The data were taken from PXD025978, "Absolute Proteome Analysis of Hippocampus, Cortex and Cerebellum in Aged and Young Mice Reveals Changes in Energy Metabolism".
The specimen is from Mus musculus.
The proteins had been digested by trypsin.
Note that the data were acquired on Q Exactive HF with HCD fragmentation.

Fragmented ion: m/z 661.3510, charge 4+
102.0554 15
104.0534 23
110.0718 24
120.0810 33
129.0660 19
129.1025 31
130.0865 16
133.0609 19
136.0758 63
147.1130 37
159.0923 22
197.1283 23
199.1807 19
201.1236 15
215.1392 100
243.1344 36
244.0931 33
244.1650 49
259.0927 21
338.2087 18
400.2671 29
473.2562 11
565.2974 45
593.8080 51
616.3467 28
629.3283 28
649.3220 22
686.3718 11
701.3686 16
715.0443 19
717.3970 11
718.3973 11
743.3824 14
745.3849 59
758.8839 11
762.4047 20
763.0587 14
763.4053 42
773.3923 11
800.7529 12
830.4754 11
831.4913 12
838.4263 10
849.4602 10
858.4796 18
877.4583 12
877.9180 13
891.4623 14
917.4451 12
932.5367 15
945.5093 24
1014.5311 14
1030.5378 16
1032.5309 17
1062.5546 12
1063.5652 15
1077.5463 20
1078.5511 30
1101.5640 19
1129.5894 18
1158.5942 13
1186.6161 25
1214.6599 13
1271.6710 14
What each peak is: a1 at 102.0554; internal AG at 129.0660; y1-H2O at 129.1025; y1-NH3 at 130.0865; imm. Y at 136.0758; y1 at 147.1130; internal SI at 201.1236; a2 at 215.1392; b2 at 243.1344; b3-H2O at 338.2087; y3 at 400.2671; y8 2+ at 473.2562; y10 2+ at 565.2974; y11 2+ at 593.8080; y5 at 616.3467; y12 2+ at 629.3283; y19 3+ at 715.0443; y14 2+ at 743.3824; y6 at 745.3849; y21 3+ at 763.0587; internal PQRLYD at 773.3923; y22 3+ at 800.7529; b16 2+ at 849.4602; y7 at 858.4796; y8 at 945.5093; y9-H2O at 1014.5311; y9 at 1032.5309; y19-NH3 2+ at 1063.5652; y10 at 1129.5894; y11 at 1186.6161
Best hit: EILGSPQRLYDLAGPSSIESEPRK [very strong, 99%]
Modifications: none
Formula: C115H188N32O39
Mass error: +1.4 ppm
Share of listed intensity explained: 56%
Bonds covered: 14 of 23
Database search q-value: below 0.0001
Taxon: Mus musculus
Measured neutral mass: 2641.375 Da